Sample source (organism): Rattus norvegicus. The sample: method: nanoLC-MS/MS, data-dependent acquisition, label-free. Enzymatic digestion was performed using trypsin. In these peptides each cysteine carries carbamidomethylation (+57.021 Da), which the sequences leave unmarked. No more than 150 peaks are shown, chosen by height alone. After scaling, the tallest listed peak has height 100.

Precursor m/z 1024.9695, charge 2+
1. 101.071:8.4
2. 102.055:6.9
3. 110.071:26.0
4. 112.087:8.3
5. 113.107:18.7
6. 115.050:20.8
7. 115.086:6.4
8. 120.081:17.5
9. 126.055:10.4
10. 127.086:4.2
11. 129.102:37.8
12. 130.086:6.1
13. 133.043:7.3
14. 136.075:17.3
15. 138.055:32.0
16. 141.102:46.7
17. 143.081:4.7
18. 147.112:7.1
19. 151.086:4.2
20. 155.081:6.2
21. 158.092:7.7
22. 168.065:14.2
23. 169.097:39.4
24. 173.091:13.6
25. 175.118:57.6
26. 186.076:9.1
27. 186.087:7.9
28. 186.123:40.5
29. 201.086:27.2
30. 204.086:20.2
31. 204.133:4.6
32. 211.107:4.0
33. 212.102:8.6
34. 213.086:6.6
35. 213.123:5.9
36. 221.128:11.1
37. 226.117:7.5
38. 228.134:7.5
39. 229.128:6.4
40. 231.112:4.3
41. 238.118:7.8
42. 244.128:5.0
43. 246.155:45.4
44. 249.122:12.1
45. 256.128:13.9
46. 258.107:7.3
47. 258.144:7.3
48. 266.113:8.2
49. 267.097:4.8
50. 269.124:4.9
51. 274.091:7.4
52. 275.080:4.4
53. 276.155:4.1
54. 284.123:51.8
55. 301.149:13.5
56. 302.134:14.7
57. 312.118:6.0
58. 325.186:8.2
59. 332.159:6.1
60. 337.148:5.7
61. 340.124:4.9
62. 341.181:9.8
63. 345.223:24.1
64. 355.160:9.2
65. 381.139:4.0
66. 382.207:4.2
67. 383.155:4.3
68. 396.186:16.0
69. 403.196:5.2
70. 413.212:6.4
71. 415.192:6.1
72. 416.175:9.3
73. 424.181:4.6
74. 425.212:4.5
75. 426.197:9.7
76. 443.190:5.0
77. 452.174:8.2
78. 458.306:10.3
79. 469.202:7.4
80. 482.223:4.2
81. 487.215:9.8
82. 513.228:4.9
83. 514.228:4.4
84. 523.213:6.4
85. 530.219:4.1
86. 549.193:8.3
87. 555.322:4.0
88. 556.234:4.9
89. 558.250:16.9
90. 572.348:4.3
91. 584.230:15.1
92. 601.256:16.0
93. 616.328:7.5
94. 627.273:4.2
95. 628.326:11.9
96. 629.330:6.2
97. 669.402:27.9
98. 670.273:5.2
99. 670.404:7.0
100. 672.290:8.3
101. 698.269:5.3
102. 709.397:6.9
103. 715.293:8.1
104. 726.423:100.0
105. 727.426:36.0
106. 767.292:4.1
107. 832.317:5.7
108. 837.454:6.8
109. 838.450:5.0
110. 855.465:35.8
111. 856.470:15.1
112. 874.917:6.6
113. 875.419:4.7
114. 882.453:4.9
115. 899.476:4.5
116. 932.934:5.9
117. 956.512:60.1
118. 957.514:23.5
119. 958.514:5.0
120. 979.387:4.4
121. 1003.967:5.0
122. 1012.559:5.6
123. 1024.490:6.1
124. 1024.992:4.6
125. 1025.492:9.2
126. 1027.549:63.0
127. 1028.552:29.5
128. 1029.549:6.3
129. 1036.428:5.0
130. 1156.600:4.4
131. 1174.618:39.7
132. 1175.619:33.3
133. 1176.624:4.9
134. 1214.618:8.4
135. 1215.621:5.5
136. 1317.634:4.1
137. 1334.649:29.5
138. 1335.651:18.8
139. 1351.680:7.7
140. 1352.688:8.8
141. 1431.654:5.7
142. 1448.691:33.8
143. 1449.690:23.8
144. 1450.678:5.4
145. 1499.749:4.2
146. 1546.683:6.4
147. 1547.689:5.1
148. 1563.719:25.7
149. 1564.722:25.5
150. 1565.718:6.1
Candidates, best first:
1) AADK(+100.02)DNCFATEGPNLVAR (confidence 90%)
Modifications: succinylation on K4 | Molecular formula: C85H133N25O32S | Calculated monoisotopic mass: 2047.9269 Da | Precursor mass error: -1.2 ppm | Matched intensity: 54% | Species: Rattus norvegicus
Fragment annotation: 175.118 = y1; 246.155 = y2; 345.223 = y3; 458.306 = y4; 572.348 = y5; 669.402 = y6; 726.423 = y7; 855.465 = y8; 956.512 = y9; 1027.549 = y10; 1174.618 = y11; 1334.649 = y12; 1448.691 = y13; 1563.719 = y14; 143.081 = b2; 258.107 = b3; 715.293 = b6; 158.092 = y1-NH3; 229.128 = y2-NH3; 555.322 = y5-NH3; 709.397 = y7-NH3; 837.454 = y8-H2O; 1156.600 = y11-H2O; 1431.654 = y13-NH3; 1546.683 = y14-NH3; 115.086 = a2; 127.086 = internal-GP-CO; 155.081 = internal-GP; 173.091 = internal-AT; 212.102 = internal-PN; 228.134 = internal-NL; 266.113 = internal-EGP-H2O; 269.124 = internal-GPN; 275.080 = internal-NC; 284.123 = internal-EGP; 302.134 = internal-ATE; 325.186 = internal-PNL; 382.207 = internal-GPNL; 102.055 = imm E; 112.087 = imm R-NH3; 120.081 = imm F; 133.043 = imm C(cam); 670.404 = y6 isotope; 727.426 = y7 isotope; 838.450 = y8-H2O isotope; 856.470 = y8 isotope; 957.514 = y9 isotope; 958.514 = y9 2nd isotope; 1028.552 = y10 isotope; 1029.549 = y10 2nd isotope; 1175.619 = y11 isotope; 1176.624 = y11 2nd isotope; 1335.651 = y12 isotope; 1449.690 = y13 isotope; 1547.689 = y14-NH3 isotope; 1564.722 = y14 isotope; 1565.718 = y14 2nd isotope